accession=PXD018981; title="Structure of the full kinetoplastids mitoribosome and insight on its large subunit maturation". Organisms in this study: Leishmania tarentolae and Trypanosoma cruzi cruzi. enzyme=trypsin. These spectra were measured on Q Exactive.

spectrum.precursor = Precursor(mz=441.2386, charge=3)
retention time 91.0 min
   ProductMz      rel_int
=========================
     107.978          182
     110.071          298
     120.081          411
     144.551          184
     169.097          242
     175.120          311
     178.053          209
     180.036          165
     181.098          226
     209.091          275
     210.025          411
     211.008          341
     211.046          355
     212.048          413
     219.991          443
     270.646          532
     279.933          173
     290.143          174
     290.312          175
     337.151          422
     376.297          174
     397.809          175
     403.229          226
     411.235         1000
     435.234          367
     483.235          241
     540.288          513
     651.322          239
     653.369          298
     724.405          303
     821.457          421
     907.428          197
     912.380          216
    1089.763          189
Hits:
1. QPQFPAIHIDR	0.99
PTMs: none
Theoretical neutral mass: 1320.6939 Da
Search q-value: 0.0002
Measured neutral mass: 1320.694 Da
Stretches of unproven order: Q1-F4
Identified fragments: immonium H = 110.071; immonium F = 120.081; internal PA = 169.097; y1 = 175.120; b2-NH3 = 209.091; y4++ = 270.646; y2 = 290.143; b3-NH3 = 337.151; y3 = 403.229; y7++ = 411.235; precursor-H2O+++ = 435.234; b4-H2O = 483.235; y4 = 540.288; b6-H2O = 651.322; y5 = 653.369; y6 = 724.405; y7 = 821.457